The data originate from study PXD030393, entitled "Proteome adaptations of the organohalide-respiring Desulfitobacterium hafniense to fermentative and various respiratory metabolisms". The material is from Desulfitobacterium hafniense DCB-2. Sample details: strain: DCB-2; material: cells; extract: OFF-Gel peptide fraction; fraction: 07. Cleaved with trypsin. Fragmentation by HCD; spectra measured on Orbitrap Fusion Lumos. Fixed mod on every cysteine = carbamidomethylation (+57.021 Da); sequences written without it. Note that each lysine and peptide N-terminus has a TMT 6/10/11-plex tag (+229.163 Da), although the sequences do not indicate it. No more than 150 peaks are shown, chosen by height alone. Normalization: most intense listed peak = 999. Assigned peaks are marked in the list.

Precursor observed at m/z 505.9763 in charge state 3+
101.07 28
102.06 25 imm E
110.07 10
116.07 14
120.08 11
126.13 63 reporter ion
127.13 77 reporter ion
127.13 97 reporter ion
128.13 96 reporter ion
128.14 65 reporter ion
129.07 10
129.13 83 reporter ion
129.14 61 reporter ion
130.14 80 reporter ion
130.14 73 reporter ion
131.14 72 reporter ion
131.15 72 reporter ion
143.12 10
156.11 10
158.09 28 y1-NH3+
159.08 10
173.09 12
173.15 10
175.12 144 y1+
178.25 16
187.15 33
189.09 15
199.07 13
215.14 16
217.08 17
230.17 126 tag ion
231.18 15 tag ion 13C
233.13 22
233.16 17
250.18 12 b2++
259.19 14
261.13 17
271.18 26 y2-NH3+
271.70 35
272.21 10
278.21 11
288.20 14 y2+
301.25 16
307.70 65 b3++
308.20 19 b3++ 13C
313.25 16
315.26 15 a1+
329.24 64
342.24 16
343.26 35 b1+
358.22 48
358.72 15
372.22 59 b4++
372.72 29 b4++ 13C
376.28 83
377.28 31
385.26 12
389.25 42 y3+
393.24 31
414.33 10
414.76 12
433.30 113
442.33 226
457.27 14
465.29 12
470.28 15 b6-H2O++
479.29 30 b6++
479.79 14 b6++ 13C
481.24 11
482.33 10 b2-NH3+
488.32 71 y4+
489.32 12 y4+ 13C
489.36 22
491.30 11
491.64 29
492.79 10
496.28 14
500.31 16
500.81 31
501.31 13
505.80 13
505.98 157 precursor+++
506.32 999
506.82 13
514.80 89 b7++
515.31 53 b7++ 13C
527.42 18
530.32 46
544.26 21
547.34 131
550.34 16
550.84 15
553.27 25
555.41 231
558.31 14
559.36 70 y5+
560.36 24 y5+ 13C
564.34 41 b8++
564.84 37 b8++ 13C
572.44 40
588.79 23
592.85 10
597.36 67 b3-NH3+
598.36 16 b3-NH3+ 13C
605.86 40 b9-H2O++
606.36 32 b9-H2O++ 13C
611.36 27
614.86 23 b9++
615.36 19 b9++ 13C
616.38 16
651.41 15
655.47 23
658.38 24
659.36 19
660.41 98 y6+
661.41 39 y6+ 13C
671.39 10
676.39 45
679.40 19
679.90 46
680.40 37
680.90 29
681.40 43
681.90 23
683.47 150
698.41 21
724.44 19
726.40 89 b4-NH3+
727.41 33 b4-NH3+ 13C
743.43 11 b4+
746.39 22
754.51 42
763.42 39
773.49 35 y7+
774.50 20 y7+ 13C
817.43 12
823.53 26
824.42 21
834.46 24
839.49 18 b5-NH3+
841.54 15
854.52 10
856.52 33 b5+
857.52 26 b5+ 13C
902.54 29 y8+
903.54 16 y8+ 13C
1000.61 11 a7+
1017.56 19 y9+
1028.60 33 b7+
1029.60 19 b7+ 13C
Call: IRDEITAVTIR
Estimated probability: 99%
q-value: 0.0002
Species: Desulfitobacterium hafniense
Residues whose order the peaks leave open: none
Likely also present: VLLQASENGK, charge 3, m/z 506.31; its peaks: 376.28 is y1+, 433.30 is y2+, 442.33 is b2+, 547.34 is y3+, 555.41 is b3+, 676.39 is y4+, 683.47 is b4+, 754.51 is b5+, 763.42 is y5+, 834.46 is y6+, 841.54 is b6+